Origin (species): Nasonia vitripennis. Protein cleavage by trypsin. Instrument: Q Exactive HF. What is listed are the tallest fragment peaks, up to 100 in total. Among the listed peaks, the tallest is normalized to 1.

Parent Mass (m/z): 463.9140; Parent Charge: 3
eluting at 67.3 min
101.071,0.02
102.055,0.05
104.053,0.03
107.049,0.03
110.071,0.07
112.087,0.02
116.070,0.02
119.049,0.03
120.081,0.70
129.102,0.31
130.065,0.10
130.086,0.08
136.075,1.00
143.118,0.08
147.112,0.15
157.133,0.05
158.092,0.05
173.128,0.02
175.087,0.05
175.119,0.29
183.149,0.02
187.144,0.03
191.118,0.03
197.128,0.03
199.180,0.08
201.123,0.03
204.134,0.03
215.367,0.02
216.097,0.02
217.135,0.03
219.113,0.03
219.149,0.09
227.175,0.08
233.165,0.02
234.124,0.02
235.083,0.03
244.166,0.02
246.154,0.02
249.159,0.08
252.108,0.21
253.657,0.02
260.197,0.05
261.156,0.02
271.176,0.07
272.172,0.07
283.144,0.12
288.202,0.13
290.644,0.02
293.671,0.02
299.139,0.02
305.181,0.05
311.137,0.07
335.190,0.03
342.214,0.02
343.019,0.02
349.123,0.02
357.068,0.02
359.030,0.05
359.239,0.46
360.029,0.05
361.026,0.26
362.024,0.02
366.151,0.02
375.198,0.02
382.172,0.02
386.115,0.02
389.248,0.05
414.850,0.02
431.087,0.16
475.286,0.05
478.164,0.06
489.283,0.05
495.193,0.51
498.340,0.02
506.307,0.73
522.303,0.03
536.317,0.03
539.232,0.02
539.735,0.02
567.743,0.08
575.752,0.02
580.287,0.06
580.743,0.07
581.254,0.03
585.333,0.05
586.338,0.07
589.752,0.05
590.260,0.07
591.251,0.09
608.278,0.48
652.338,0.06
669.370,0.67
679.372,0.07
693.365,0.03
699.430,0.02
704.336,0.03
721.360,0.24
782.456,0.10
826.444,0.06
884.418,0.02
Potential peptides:
1. NHNELLYFALR (confidence 99%)
PTMs: none
Calculated monoisotopic mass: 1388.7201 Da
Precursor error: +0.1 ppm
Bond coverage: 9 of 10
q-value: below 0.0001
Protein: DNA replication licensing factor MCM2 (A0A7M7LQN2)
Protein's organism: Nasonia vitripennis
Precursor neutral mass: 1388.720 Da
Order taken from the database: N1-H2
Ion assignments:
* 175.119 = y1+
* 288.202 = y2+
* 359.239 = y3+
* 506.307 = y4+
* 253.657 = y4++
* 669.370 = y5+
* 335.190 = y5++
* 782.456 = y6+
* 252.108 = b2+
* 366.151 = b3+
* 495.193 = b4+
* 608.278 = b5+
* 721.360 = b6+
* 884.418 = b7+
* 158.092 = y1-NH3+
* 271.176 = y2-NH3+
* 342.214 = y3-NH3+
* 489.283 = y4-NH3+
* 652.338 = y5-NH3+
* 235.083 = b2-NH3+
* 349.123 = b3-NH3+
* 478.164 = b4-NH3+
* 591.251 = b5-NH3+
* 704.336 = b6-NH3+
* 693.365 = a6+
* 191.118 = FA-CO internal
* 199.180 = LL-CO internal
* 219.113 = FA internal
* 227.175 = LL internal
* 283.144 = YF-CO internal
* 311.137 = YF internal
* 382.172 = YFA internal
* 102.055 = imm E
* 110.071 = imm H
* 112.087 = imm R-NH3
* 120.081 = imm F
* 136.075 = imm Y